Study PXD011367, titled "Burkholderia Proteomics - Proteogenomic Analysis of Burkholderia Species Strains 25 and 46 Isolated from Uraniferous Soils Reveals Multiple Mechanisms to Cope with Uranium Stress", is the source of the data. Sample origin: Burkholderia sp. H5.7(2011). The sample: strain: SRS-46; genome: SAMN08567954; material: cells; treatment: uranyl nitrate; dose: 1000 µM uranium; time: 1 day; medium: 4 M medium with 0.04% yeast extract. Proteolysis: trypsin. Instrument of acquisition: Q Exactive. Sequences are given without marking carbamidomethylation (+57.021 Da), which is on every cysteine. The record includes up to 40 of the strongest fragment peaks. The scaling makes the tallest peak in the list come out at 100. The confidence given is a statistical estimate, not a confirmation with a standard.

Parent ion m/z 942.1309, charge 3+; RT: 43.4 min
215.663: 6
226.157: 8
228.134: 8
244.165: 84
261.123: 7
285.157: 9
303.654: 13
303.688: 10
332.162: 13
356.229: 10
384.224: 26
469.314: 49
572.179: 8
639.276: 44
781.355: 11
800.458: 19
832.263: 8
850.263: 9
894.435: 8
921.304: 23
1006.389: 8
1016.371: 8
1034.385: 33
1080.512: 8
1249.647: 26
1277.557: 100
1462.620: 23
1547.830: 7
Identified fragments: y2 = 244.165, y11 = 1277.557, y11^2 = 639.276, y13 = 1462.620, b5 = 469.314, b8 = 800.458, b12 = 1249.647, b15 = 1547.830, b5-18^2 = 226.157, NL internal = 228.134, PY internal = 261.123, NLG internal = 285.157, KGAV internal = 356.229, PDEDD internal = 572.179
Assignment: LKGAVPYAYTANLGQPDEDDYDAIPK
Confidence: weak
Other contenders: none
Precursor neutral mass: 2823.371 Da